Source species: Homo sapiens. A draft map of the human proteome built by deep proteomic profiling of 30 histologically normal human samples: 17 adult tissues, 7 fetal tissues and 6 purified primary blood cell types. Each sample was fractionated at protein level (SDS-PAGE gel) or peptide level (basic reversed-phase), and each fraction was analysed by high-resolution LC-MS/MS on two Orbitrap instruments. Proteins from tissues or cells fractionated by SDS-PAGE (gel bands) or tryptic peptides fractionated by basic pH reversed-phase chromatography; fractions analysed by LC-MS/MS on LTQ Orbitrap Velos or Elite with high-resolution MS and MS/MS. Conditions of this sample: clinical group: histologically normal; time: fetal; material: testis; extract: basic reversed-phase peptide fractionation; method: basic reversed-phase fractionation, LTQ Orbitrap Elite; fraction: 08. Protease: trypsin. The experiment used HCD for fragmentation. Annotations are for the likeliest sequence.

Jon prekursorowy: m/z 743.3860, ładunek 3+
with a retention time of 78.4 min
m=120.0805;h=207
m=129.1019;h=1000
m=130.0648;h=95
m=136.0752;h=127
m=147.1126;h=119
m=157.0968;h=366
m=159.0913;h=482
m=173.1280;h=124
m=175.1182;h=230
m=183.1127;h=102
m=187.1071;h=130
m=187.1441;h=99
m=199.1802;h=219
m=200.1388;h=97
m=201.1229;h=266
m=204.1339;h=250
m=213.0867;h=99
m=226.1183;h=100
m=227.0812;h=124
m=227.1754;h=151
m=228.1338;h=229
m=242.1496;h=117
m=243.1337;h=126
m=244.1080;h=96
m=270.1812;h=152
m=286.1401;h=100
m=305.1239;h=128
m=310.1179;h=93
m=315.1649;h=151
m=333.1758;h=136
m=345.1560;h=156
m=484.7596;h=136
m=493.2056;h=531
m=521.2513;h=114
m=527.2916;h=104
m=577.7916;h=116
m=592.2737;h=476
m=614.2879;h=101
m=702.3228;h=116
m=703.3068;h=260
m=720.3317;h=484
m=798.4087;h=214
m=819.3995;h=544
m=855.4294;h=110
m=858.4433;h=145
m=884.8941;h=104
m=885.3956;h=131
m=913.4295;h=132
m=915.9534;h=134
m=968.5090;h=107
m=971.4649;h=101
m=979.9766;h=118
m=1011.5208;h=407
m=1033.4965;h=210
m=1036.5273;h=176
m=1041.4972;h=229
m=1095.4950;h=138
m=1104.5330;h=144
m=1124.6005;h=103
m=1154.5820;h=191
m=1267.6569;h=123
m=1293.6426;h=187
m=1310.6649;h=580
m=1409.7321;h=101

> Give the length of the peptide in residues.
The peptide has 19 residues.

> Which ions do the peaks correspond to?
147.1126 y1
204.1339 y2
333.1758 y3
493.2056 y4
592.2737 y5
720.3317 y6
819.3995 y7
1033.4965 y9
1104.5330 y10
858.4433 y15++
915.9534 y16++
979.9766 y17++
1036.5273 y18++
157.0968 b1
270.1812 b2
1011.5208 b8
1124.6005 b9
1310.6649 b11
1409.7321 b12
187.1071 y2-NH3
315.1649 y3-H2O
702.3228 y6-H2O
703.3068 y6-NH3
971.4649 y17-NH3++
1293.6426 b11-NH3
129.1019 a1
200.1388 int VQ-CO
228.1338 int VQ
242.1496 int LQ
286.1401 int ADV

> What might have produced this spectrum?
(carb)-LLQDVRQDLADVVQVC(cam)EGK
Confidence: high
Alternative assignments: nothing close

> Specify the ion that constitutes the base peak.
Ion a1 is the peak at m/z 129.1019: the first residue (L), charge 1+, minus CO.

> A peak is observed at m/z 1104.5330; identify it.
For m/z 1104.5330, the assignment is y10: the last 10 residues (ADVVQVCEGK), charge 1+.